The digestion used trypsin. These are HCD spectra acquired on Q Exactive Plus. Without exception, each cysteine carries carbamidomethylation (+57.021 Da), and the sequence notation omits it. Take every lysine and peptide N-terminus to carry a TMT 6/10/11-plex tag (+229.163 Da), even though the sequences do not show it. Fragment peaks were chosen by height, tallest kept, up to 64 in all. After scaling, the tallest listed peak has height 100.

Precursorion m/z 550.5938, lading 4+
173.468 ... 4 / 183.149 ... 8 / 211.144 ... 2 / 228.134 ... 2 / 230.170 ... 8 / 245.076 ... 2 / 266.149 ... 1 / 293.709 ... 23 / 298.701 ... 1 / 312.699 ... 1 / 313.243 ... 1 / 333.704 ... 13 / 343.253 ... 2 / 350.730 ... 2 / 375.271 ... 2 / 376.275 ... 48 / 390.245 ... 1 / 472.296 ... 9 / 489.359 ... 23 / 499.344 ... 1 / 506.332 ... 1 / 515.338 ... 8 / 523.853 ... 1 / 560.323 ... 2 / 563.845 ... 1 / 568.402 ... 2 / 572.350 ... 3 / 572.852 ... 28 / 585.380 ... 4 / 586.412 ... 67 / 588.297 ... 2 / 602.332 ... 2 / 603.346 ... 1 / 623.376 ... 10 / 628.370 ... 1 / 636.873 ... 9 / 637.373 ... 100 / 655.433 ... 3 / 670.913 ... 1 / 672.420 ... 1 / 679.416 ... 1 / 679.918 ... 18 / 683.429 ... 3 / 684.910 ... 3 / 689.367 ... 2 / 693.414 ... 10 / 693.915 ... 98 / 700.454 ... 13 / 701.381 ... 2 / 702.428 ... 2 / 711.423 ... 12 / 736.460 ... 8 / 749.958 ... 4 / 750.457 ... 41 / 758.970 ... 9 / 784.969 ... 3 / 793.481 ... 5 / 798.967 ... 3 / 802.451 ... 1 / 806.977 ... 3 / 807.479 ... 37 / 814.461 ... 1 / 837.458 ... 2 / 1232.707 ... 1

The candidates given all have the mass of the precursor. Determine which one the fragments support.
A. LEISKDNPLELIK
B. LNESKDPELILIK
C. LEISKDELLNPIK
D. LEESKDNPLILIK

C fits best. Matched b and y ions by option: 8 for A, 4 for B, 15 for C and 4 for D.

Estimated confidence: 0.99
Ion assignments: 183.15 int PI-CO | 211.14 int PI | 228.13 int LN | 230.17 tag ion | 245.08 int DE | 293.71 y3++ | 343.25 b1+ | 350.73 y4++ | 376.28 y1+ | 472.30 b2+ | 489.36 y2+ | 506.33 b5-H2O++ | 515.34 b5++ | 560.32 int SKD | 563.85 b6-H2O++ | 568.40 y3-H2O+ | 572.85 b6++ | 585.38 b3+ | 586.41 y3+ | 602.33 int KDE | 628.37 b7-H2O++ | 637.37 b7++ | 683.43 y4-NH3+ | 684.91 b8-H2O++ | 689.37 int SKDE | 693.92 b8++ | 700.45 y4+ | 750.46 b9++ | 798.97 b10-NH3++ | 807.48 b10++
Likely co-fragmented peptide: GWDLLPHSDLIR (3+, m/z 550.98): 588.30 b3+ | 603.35 y5+ | 701.38 b4+ | 814.46 b5+ | 837.46 y7+